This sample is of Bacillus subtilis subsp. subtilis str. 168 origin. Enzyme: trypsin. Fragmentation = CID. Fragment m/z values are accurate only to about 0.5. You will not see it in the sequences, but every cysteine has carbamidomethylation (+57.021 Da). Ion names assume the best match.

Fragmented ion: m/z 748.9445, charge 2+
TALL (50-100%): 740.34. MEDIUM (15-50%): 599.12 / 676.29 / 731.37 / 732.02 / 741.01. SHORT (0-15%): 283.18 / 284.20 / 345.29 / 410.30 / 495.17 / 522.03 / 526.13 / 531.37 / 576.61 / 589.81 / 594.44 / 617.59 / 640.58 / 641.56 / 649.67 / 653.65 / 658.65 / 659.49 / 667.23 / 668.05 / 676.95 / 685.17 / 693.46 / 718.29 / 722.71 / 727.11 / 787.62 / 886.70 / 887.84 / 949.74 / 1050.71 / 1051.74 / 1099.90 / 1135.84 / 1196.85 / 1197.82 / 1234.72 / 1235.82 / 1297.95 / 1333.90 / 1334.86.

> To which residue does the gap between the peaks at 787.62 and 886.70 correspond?
Gap: 99.08 | Match: valine (V) | Residue mass: 99.07

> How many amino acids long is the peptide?
The peptide is 15 residues long.

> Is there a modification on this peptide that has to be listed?
None.

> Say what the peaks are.
m/z 345.29: y(3) +VVK
m/z 531.37: y(5) +GE
m/z 659.49: y(6) +K
m/z 787.62: y(7) +K
m/z 886.70: y(8) +V
m/z 1196.85: y(12)
m/z 599.12: y(12)²⁺
m/z 649.67: y(13)²⁺ +T
m/z 685.17: y(14)²⁺ +A
m/z 640.58: y(13)-H2O²⁺
m/z 594.44: b(7)-NH3
m/z 949.74: b(10)-NH3
m/z 1234.72: b(13)-NH3
m/z 676.29: y(14)-H2O²⁺ or b(14)²⁺
m/z 740.34: parent-H2O²⁺
m/z 887.84: y(8) isotope
m/z 1197.82: y(12) isotope
m/z 1235.82: b(13)-NH3 isotope

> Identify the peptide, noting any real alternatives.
{"QATPGGVVKKGEVVK": "99%"}

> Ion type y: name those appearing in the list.
y3, y5, y6, y7, y8, y12, y13 and y14.

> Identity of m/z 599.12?
The annotation at m/z 599.12 is y(12)²⁺, which stands for the last 12 residues (PGGVVKKGEVVK), charge 2+.

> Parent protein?
Large ribosomal subunit protein uL14 (rplN, P12875), residues 45 to 59.